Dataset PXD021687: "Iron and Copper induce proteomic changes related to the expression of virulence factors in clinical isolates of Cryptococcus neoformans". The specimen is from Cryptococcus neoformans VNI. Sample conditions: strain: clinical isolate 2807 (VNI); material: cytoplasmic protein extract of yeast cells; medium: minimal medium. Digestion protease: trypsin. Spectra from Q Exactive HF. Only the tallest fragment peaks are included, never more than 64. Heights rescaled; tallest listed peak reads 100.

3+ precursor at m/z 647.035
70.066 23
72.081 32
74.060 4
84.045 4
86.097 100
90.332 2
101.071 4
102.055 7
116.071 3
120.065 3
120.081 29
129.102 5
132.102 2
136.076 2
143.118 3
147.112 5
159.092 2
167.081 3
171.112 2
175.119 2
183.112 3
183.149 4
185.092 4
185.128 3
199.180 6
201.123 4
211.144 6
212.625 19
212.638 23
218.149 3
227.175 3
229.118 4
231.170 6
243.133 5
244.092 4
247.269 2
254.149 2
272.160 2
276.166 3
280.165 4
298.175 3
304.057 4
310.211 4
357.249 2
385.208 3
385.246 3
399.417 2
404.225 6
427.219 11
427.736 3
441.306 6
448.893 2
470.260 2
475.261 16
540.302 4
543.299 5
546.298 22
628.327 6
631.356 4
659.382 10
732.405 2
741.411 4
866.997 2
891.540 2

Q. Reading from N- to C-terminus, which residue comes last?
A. Arginine (R).

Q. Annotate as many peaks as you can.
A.
175.12: y1 +R
276.17: y2 +T
404.23: y3 +Q
475.26: y4 +A
546.30: y5 +A
659.38: y6 +I
543.30: y10²⁺
201.12: b2 +IS
272.16: b3 +A
385.25: b4 +L
628.33: b6 +QD
741.41: b7 +I
183.11: b2-H2O
254.15: b3-H2O
357.25: a4
167.08: internal PS-H2O
183.15: internal LP-CO
185.09: internal PS
185.13: internal AL
199.18: internal IL-CO
211.14: internal LP
227.18: internal IL
229.12: internal DI
243.13: internal LE
244.09: internal QD
280.17: internal LPS-H2O
298.18: internal LPS
385.21: internal EIAA
427.22: internal PSLE
470.26: internal LQDI
540.30: internal PSLEI
70.07: imm P
74.06: imm T
84.05: imm E-H2O
86.10: imm L/I
101.07: imm Q
102.06: imm E

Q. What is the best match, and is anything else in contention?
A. ISALQDILPSLEIAAQTR (confident)

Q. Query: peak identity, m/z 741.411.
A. The signal at m/z 741.411 corresponds to b7, namely the first 7 residues (ISALQDI), charge 1+.

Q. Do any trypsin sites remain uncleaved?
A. Zero missed sites.

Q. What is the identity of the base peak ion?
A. For m/z 86.097, the assignment is imm L/I: the immonium ion of leucine or isoleucine.

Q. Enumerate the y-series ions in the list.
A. y1, y2, y3, y4, y5, y6 and y10.